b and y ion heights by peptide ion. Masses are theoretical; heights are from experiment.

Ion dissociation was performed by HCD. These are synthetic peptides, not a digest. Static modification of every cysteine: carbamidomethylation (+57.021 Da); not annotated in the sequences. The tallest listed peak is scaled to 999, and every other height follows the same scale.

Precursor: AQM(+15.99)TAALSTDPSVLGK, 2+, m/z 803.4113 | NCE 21
147.113 / 28 y1, 200.103 / 194 b2, 204.134 / 305 y2, 317.218 / 361 y3, 347.138 / 222 b3, 416.287 / 28 y4, 448.186 / 166 b4, 519.223 / 416 b5, 590.260 / 389 b6, 600.372 / 472 y6
703.344 / 555 b7, 703.863 / 416 y14²⁺, 715.398 / 194 y7, 767.893 / 55 y15²⁺, 790.376 / 166 b8, 816.446 / 333 y8, 891.424 / 28 b9, 903.478 / 999 y9, 1006.451 / 139 b10, 1016.562 / 555 y10
1087.599 / 666 y11, 1158.636 / 194 y12, 1259.684 / 222 y13, 1289.604 / 83 b13, 1402.688 / 83 b14, 1406.720 / 111 y14

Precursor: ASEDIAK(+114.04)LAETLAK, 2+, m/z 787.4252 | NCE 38
147.113 / 330 y1, 159.076 / 410 b2, 218.150 / 460 y2, 288.119 / 130 b3, 331.234 / 230 y3, 403.146 / 999 b4, 432.282 / 480 y4, 516.230 / 190 b5, 529.814 / 90 y9²⁺, 561.324 / 320 y5
587.267 / 60 b6, 632.361 / 749 y6, 745.445 / 859 y7, 829.405 / 50 b7, 987.583 / 440 y8, 1058.620 / 769 y9, 1171.704 / 100 y10, 1286.731 / 110 y11

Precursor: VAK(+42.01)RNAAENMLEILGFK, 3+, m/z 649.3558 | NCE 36
147.113 / 569 y1, 171.113 / 190 b2, 294.181 / 270 y2, 306.185 / 70 b5²⁺, 341.703 / 100 b6²⁺, 351.203 / 999 y3, 441.743 / 120 b8²⁺, 464.287 / 699 y4, 498.765 / 90 b9²⁺, 564.285 / 160 b10²⁺
577.371 / 410 y5, 611.362 / 90 b5, 682.399 / 330 b6, 706.413 / 719 y6, 753.437 / 410 b7, 819.497 / 819 y7, 882.479 / 589 b8, 923.996 / 70 y16²⁺, 950.538 / 260 y8, 996.522 / 629 b9
1064.581 / 260 y9, 1127.563 / 100 b10, 1193.623 / 80 y10

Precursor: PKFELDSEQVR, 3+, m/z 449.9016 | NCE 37
175.119 / 699 y1, 226.155 / 290 b2, 251.637 / 10 b4²⁺, 274.187 / 360 y2, 308.179 / 30 b5²⁺, 365.692 / 30 b6²⁺, 373.223 / 210 b3, 402.246 / 999 y3, 502.266 / 190 b4, 531.289 / 500 y4
615.350 / 60 b5, 618.321 / 959 y5, 730.377 / 40 b6, 733.348 / 380 y6, 817.409 / 20 b7, 846.432 / 40 y7, 975.474 / 20 y8, 1122.543 / 20 y9